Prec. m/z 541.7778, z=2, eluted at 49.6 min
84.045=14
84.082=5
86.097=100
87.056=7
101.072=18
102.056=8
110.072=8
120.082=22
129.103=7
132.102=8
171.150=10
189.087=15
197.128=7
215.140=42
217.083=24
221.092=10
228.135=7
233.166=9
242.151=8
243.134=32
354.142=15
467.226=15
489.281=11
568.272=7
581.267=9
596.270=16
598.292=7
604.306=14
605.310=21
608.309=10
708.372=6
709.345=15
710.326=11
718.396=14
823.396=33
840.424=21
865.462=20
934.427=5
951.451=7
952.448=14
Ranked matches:
1) LETDHINQI [0.99]
Modified residues: none | Molecular formula: C46H75N13O17 | Monoisotopic mass: 1081.5404 Da | Precursor error: +0.6 ppm | Explained intensity: 67% | Backbone bonds with an ion: 4 of 8 | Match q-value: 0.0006 | Protein match: Mediator of RNA polymerase II transcription subunit 23 (MED23, Q9ULK4) | Precursor neutral mass: 1081.541 Da | Order not fixed by the main ion series: L1-E2, T3-H5, I6-N7
Peak annotations: immonium E-H2O 84.045, immonium L/I 86.097, immonium N 87.056, immonium Q 101.072, immonium E 102.056, immonium H 110.072, y1 132.102, internal TD-CO 189.087, a2 215.140, internal TD 217.083, internal IN 228.135, y2-H2O 242.151, b2 243.134, internal TDH 354.142, b8-H2O^2 467.226, a5 568.272, b5 596.270, b7 823.396, y7 840.424, b8-NH3 934.427, b8 951.451, y8-NH3 952.448

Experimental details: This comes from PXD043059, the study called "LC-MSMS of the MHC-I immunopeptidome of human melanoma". The sample was taken from Homo sapiens. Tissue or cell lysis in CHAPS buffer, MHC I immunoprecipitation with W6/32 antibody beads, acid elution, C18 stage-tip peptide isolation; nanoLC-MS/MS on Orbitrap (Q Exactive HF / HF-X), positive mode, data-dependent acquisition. Conditions of this sample: extract: MHC class I immunoprecipitated peptides. No enzymatic digestion preceded the measurement of these peptides.